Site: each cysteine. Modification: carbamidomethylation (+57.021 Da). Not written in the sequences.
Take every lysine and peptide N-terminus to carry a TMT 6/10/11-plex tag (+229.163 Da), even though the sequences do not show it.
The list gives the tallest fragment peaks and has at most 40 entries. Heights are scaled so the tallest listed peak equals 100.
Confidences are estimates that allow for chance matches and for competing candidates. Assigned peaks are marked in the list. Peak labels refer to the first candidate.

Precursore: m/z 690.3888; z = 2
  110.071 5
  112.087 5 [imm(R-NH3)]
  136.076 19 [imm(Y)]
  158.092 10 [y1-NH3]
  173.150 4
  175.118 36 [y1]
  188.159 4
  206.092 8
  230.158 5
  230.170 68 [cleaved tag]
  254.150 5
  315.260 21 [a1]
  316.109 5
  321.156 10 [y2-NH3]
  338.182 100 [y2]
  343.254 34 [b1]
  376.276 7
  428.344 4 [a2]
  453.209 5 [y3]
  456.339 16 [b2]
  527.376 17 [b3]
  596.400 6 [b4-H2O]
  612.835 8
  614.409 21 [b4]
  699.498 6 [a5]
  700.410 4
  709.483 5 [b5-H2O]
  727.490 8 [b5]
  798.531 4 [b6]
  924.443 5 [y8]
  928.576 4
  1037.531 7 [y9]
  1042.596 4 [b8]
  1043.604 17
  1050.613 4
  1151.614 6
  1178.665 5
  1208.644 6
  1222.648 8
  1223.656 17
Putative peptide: LLASIAEDYR
Confidence: 99%
Modified residues: only the fixed ones
Error: -2.1 ppm
Explained intensity: 77%
Cleavages seen: 9 of 9
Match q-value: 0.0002
Precursor neutral mass: 1378.763 Da

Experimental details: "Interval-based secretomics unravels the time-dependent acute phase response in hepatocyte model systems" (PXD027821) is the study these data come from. organism=Homo sapiens. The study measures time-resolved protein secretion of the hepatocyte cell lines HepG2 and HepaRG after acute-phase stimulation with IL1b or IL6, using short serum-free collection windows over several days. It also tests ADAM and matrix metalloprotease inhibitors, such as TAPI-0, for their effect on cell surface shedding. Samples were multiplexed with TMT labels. The enzyme used for digestion was trypsin. Recorded on Q Exactive.